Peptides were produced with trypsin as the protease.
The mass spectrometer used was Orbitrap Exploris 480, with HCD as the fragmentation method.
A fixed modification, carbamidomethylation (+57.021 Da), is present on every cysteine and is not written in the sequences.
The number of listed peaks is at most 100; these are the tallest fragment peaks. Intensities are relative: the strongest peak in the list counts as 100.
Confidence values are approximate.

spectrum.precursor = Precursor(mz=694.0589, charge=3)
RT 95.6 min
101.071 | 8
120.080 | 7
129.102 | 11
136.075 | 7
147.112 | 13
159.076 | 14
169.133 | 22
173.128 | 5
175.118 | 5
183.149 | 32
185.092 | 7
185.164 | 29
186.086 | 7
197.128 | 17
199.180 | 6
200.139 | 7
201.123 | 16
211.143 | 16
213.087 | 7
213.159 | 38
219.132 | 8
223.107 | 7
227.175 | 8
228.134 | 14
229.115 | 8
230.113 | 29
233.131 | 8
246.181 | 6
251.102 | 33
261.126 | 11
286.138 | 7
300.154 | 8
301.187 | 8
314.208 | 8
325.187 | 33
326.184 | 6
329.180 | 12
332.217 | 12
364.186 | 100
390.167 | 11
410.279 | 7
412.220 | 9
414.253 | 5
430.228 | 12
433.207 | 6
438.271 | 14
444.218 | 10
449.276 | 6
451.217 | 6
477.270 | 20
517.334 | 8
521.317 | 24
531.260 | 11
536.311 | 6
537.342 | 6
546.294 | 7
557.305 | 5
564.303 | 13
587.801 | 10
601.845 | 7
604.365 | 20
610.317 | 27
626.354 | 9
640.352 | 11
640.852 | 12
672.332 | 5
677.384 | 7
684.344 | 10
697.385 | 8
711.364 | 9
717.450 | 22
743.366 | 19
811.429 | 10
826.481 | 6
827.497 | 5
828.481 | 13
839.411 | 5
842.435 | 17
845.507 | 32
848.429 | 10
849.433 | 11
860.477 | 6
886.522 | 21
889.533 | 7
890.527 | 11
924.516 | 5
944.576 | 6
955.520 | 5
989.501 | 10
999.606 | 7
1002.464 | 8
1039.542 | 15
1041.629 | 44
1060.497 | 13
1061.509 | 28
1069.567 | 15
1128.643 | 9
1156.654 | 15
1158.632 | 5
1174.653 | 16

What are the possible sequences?
- TGAVTPVANLDPVQLSGTIVK, confident, 99%

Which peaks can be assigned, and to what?
147.11 -> y1+; 246.18 -> y2+; 517.33 -> y5+; 604.37 -> y6+; 717.45 -> y7+; 845.51 -> y8+; 944.58 -> y9+; 1041.63 -> y10+; 521.32 -> y10++; 1156.65 -> y11+; 159.08 -> b2+; 230.11 -> b3+; 329.18 -> b4+; 430.23 -> b5+; 626.35 -> b7+; 697.39 -> b8+; 811.43 -> b9+; 924.52 -> b10+; 1039.54 -> b11+; 129.10 -> y1-H2O+; 827.50 -> y8-H2O+; 828.48 -> y8-NH3+; 414.25 -> y8-H2O++; 412.22 -> b5-H2O+; 301.19 -> a4+; 228.13 -> int GAV; 314.21 -> int TIV; 325.19 -> int PVQ; 438.27 -> int PVQL; 610.32 -> int PVANLD; 101.07 -> imm. Q

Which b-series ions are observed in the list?
b2, b3, b4, b5, b7, b8, b9, b10 and b11.

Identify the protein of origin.
DNA ligase (ligA, A0A139KQI5, Bacteroides intestinalis), residues 357 to 377.

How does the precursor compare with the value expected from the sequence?
The computed m/z is 694.0598; the error is therefore -1.3 ppm.

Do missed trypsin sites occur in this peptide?
None.